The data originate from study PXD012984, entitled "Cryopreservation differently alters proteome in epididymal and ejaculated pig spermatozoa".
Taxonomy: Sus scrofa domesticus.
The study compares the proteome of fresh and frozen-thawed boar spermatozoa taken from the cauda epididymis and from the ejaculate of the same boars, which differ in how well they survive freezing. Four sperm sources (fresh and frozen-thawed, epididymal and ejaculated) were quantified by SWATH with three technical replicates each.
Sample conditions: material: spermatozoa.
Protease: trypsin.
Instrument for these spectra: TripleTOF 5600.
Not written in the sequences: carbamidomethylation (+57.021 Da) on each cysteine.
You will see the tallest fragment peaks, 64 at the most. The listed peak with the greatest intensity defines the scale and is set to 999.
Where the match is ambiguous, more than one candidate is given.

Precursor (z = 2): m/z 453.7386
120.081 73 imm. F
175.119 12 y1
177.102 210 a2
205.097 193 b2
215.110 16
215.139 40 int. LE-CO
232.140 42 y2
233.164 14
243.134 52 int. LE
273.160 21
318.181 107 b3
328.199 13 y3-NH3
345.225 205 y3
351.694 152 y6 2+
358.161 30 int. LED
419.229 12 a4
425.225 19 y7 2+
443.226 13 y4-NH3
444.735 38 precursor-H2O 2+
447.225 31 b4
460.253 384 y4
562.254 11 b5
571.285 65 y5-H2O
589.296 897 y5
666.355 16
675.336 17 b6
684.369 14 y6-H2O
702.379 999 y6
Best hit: GFLEDLGR, probability 99%
Modified residues: none | Theoretical neutral mass: 905.4607 Da | Error: +2.2 ppm | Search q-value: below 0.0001